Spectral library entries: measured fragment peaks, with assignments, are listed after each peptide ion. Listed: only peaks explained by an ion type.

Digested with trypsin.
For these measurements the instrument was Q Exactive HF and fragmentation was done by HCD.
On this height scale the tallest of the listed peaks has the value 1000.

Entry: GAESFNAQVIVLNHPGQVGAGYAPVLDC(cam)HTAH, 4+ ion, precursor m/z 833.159
156.077 | 133 y1
169.134 | 107 internal-PV-CO
186.087 | 41 internal-NA
197.129 | 82 internal-PV
199.071 | 67 internal-ES-H2O
200.103 | 80 internal-AQ
200.139 | 51 internal-QV-CO
207.113 | 82 internal-SF-CO
217.082 | 54 internal-ES
228.134 | 64 internal-QV
235.108 | 42 internal-SF
258.109 | 106 b3
262.119 | 54 internal-FN
299.171 | 61 internal-AQV
314.146 | 143 internal-NAQ
327.130 | 69 b4-H2O
328.162 | 47 y3
345.137 | 76 b4
349.151 | 44 internal-SFN
413.213 | 75 internal-NAQV
420.188 | 52 internal-SFNA
427.185 | 47 y7(2+)
464.213 | 47 a5
474.199 | 54 b5-H2O
492.209 | 43 b5
525.246 | 611 y9(2+)
560.764 | 137 y10(2+)
589.227 | 102 b6-NH3
625.252 | 125 y5
660.265 | 89 b7-NH3
677.287 | 72 b7
740.277 | 164 y6
853.363 | 273 y7
925.438 | 80 y18(2+)
931.474 | 45 b18(2+)
952.426 | 74 y8
1049.483 | 1000 y9
1107.530 | 85 y21(2+)
1120.521 | 146 y10
1157.061 | 107 y22(2+)
1213.607 | 169 y23(2+)
1263.136 | 90 y24(2+)
1340.601 | 80 y12
How sure: very strong

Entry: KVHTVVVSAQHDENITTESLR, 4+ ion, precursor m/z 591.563
175.119 | 184 y1
203.102 | 96 internal-TT
283.177 | 80 b5(2+)
332.711 | 96 b6(2+)
375.234 | 336 y3
448.265 | 65 b4-H2O
486.267 | 74 y4-H2O
504.278 | 421 y4
547.338 | 75 b5-H2O
565.345 | 158 b5
586.976 | 77 b16(3+)
605.326 | 1000 y5
646.402 | 71 b6-H2O
664.412 | 188 b6
706.372 | 833 y6
715.872 | 169 b13(2+)
763.483 | 67 b7
764.386 | 229 b14-NH3(2+)
772.895 | 839 b14(2+)
800.878 | 134 y14(2+)
829.434 | 234 b15(2+)
870.951 | 87 b16-H2O(2+)
899.950 | 70 y16(2+)
How sure: very strong

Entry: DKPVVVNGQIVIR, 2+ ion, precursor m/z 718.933
169.133 | 323 internal-PV-CO
171.149 | 78 internal-VV-CO
175.119 | 147 y1
197.128 | 449 internal-PV
199.144 | 50 internal-VV
226.119 | 530 b2-H2O
227.102 | 53 b2-NH3
244.129 | 151 b2
288.202 | 60 y2
296.197 | 414 internal-PVV
387.272 | 67 y3
395.265 | 117 internal-PVVV
412.256 | 104 a4
423.223 | 62 b4-NH3
440.249 | 106 b4
500.355 | 42 y4
511.326 | 46 a5
539.319 | 116 b5
588.859 | 39 y11-NH3(2+)
597.372 | 595 y11(2+)
638.386 | 69 b6
661.419 | 116 y12(2+)
685.435 | 275 y6
710.421 | 106 parent-NH3(2+)
782.455 | 37 y7-NH3
799.478 | 644 y7
898.547 | 804 y8
997.616 | 838 y9
1096.677 | 209 y10
1193.736 | 1000 y11
How sure: very strong

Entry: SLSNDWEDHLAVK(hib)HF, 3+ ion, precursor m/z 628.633
159.092 | 43 immonium W
173.128 | 1000 a2
201.123 | 234 b2
202.082 | 26 internal-SN
285.134 | 29 y2-H2O
288.155 | 26 b3
303.145 | 225 y2
317.109 | 58 internal-SND
324.203 | 23 internal-K(hib)H-CO
352.197 | 27 internal-K(hib)H
469.266 | 17 y7(2+)
517.276 | 92 y3
582.293 | 16 y9-H2O(2+)
591.303 | 17 y9(2+)
616.346 | 42 y4
622.966 | 16 parent-NH3(3+)
684.340 | 83 y10(2+)
687.382 | 70 y5
741.853 | 67 y11(2+)
790.367 | 13 y12-NH3(2+)
798.875 | 57 y12(2+)
800.468 | 40 y6
833.387 | 37 y13-H2O(2+)
833.883 | 67 y13-NH3(2+)
842.391 | 374 y13(2+)
937.526 | 36 y7
1052.549 | 40 y8
1181.590 | 42 y9
How sure: strong

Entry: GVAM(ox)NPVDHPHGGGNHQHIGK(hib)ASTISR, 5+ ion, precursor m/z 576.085
157.097 | 762 b2
175.119 | 157 y1
189.087 | 112 internal-ST
219.080 | 481 internal-AM(ox)
228.134 | 373 b3
262.086 | 191 internal-M(ox)N
262.151 | 471 y2
333.122 | 240 internal-AM(ox)N
375.169 | 170 b4
375.235 | 878 y3
476.283 | 1000 y4
563.316 | 934 y5
634.353 | 499 y6
647.329 | 120 y18(3+)
676.985 | 128 b20(3+)
731.357 | 130 y20(3+)
748.359 | 181 b21(3+)
772.034 | 111 b22(3+)
796.736 | 366 y22(3+)
797.071 | 637 y22(3+) isotope
834.750 | 418 y23(3+)
853.440 | 122 y16(2+)
853.944 | 182 y16(2+) isotope
905.506 | 376 y8
970.494 | 172 y18(2+)
1018.593 | 128 y9
How sure: strong